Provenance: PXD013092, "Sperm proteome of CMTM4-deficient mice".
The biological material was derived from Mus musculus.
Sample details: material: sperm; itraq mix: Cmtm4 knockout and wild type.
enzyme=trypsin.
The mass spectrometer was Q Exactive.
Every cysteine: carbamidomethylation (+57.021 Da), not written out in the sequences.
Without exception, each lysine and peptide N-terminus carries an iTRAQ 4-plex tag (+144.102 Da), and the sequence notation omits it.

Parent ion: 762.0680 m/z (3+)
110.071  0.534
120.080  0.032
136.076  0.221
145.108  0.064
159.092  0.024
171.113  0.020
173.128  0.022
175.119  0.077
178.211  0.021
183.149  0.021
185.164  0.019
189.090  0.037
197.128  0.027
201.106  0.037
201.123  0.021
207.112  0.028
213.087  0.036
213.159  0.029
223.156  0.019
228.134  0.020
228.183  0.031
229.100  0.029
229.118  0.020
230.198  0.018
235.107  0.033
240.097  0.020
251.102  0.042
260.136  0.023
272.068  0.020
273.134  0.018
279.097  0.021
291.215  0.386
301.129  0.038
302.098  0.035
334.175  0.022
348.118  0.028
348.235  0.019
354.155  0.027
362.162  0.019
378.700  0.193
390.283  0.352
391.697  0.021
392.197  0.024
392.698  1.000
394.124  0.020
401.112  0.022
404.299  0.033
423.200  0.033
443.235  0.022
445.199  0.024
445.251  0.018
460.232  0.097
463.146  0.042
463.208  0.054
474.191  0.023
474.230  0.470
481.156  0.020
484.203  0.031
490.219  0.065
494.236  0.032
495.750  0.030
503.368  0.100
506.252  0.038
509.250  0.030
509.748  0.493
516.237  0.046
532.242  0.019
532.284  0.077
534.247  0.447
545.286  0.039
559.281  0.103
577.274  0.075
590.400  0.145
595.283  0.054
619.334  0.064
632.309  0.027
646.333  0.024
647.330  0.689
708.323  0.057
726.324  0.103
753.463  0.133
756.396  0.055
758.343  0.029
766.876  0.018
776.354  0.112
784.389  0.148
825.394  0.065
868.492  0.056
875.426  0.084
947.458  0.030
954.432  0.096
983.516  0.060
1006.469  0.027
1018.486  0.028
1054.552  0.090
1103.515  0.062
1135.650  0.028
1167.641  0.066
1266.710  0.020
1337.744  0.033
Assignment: GCTALHYAVLADDYSIVK (very high, 99%)
Mods: only the fixed ones; Molecular formula: C97[13C]6H162N24[15N]2O30S; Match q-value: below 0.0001; Protein: Mitochondrial disaggregase (Clpb, Q60649); Protein positions: 236-253; Protein's organism: Mus musculus
Annotation: 291.215 -> y1 | 390.283 -> y2 | 503.368 -> y3 | 590.400 -> y4 | 753.463 -> y5 | 868.492 -> y6 | 983.516 -> y7 | 1054.552 -> y8 | 1167.641 -> y9 | 1266.710 -> y10 | 1337.744 -> y11 | 362.162 -> b2 | 463.208 -> b3 | 534.247 -> b4 | 647.330 -> b5 | 784.389 -> b6 | 392.698 -> b6++ | 947.458 -> b7 | 474.230 -> b7++ | 1018.486 -> b8 | 509.748 -> b8++ | 559.281 -> b9++ | 445.199 -> b3-H2O | 516.237 -> b4-H2O | 506.252 -> a4 | 619.334 -> a5 | 756.396 -> precursor-NH3+++ | 171.113 -> int AV | 173.128 -> int SI-CO | 185.164 -> int VL-CO | 201.123 -> int SI | 207.112 -> int YA-CO | 213.159 -> int VL | 235.107 -> int YA | 251.102 -> int YS | 273.134 -> int HY-CO | 279.097 -> int DY | 301.129 -> int HY | 302.098 -> int ADD | 334.175 -> int YAV | 394.124 -> int DDY | 481.156 -> int DDYS | 110.071 -> imm H | 136.076 -> imm Y | 145.108 -> whole tag